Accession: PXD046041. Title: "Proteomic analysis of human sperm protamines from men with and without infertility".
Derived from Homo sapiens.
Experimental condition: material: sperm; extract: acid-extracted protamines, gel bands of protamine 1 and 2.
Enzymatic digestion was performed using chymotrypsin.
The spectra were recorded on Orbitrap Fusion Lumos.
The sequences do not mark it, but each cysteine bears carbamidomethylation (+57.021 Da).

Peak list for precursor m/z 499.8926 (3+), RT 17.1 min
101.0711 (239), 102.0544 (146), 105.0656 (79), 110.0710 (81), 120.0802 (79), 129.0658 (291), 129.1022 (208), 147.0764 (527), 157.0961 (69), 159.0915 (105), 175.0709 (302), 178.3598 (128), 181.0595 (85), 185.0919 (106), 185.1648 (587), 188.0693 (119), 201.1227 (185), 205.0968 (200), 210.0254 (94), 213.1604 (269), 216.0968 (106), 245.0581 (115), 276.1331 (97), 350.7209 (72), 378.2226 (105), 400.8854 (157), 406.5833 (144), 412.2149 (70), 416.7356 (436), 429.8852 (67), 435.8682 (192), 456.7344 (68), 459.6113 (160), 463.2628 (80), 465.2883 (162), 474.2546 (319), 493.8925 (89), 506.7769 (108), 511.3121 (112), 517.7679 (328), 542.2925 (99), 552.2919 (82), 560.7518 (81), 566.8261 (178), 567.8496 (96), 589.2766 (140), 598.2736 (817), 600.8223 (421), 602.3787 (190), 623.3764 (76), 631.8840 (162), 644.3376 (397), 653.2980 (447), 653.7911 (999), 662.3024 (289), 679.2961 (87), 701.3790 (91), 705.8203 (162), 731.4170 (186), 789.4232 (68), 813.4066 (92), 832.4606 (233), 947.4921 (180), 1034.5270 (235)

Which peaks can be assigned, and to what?
205.0968 y1; 602.3787 y4; 731.4170 y5; 832.4606 y6; 416.7356 y6^2; 947.4921 y7; 474.2546 y7^2; 1034.5270 y8; 517.7679 y8^2; 662.3024 y10^2; 705.8203 y11^2; 175.0709 b2; 589.2766 y9-NH3^2; 653.2980 y10-H2O^2; 653.7911 y10-NH3^2; 147.0764 a2; 493.8925 p-H2O^3; 102.0544 Imm-E; 159.0915 Imm-W

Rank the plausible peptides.
SSQ(deam)CSN(deam)TEKRLW
Estimated confidence: near certain, 99%

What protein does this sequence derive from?
Semenogelin-2 (SEMG2, Q02383), residues 156 to 167.

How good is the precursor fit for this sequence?
m/z calculated: 499.8928. Resulting error: -0.4 ppm.